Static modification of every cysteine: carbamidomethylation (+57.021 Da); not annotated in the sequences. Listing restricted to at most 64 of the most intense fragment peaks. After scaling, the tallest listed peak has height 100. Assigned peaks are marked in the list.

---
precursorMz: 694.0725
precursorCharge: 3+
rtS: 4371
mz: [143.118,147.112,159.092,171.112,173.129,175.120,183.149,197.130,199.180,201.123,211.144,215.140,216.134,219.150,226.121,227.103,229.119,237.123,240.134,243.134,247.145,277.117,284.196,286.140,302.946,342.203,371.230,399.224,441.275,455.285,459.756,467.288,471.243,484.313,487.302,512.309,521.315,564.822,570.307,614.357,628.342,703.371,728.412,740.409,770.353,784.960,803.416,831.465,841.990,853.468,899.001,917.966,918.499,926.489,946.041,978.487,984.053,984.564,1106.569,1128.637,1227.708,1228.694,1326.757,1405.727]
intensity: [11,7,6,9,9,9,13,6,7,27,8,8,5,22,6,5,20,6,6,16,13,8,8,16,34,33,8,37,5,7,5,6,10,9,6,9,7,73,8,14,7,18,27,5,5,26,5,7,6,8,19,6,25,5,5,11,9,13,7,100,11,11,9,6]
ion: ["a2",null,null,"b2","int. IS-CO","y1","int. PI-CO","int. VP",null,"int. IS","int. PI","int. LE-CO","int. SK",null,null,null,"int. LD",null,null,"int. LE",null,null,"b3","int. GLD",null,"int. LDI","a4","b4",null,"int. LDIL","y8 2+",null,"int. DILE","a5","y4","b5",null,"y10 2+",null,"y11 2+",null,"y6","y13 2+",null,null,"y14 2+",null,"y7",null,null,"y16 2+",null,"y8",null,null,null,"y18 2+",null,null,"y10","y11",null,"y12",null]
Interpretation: LGLDILEVVPISKSEALQR (confident)
Error: +0.8 ppm | Share of listed intensity explained: 72% | Backbone bonds with an ion: 14 of 18 | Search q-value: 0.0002 | Protein match: Probable ATP-dependent RNA helicase DHX40 (DHX40, Q8IX18) | Precursor neutral mass: 2079.196 Da

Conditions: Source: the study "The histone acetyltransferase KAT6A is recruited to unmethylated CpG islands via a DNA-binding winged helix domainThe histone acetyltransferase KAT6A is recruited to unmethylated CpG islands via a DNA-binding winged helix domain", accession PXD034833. Taxonomy: Homo sapiens. The proteins had been digested by trypsin. Spectra from Q Exactive HF, fragmentation method HCD.